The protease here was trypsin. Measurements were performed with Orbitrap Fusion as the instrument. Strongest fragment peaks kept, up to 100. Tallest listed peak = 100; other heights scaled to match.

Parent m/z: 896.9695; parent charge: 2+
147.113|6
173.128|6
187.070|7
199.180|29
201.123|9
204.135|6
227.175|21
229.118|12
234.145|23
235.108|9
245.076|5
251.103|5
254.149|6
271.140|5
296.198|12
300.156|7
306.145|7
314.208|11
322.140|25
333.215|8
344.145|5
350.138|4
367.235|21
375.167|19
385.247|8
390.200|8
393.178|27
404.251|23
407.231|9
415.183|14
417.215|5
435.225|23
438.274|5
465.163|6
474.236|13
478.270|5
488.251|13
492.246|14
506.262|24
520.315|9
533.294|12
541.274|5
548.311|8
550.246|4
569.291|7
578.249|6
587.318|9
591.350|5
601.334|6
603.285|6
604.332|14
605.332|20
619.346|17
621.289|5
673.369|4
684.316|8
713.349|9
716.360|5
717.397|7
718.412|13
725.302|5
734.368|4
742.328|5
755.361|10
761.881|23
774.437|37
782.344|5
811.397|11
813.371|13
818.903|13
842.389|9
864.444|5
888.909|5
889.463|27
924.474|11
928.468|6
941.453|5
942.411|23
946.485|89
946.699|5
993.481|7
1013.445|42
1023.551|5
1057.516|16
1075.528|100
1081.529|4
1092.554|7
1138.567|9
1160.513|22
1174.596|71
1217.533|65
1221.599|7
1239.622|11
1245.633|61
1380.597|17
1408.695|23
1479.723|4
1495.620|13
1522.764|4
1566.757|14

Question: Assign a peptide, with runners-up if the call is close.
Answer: IISAYAVEGN(deam)GLAEAVSK - very high

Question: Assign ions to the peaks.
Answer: y1 147.113; IS-CO internal 173.128; EG internal 187.070; a2 199.180; IS internal 201.123; b2 227.175; VE internal 229.118; y2 234.145; AY internal 235.108; b3-H2O 296.198; AVE internal 300.156; AYA internal 306.145; b3 314.208; SAY internal 322.140; y3 333.215; b4-H2O 367.235; b4 385.247; SAYA internal 393.178; y4 404.251; ISAY internal 435.225; a5 520.315; y5 533.294; b5 548.311; a6 591.350; b6-H2O 601.334; y6 604.332; b6 619.346; b7 718.412; y8 774.437; y9 889.463; y10-H2O 928.468; y10 946.485; y11-H2O 1057.516; y11 1075.528; y12 1174.596; y13 1245.633; y14 1408.695; y15 1479.723; y16 1566.757

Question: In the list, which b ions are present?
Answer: b2, b3, b4, b5, b6 and b7.

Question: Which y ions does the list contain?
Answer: y1, y2, y3, y4, y5, y6, y8, y9, y10, y11, y12, y13, y14, y15 and y16.

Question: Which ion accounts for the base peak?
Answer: The annotation at m/z 1075.528 is y11, which stands for the last 11 residues (EGNGLAEAVSK), charge 1+.

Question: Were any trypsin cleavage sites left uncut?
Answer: No missed sites.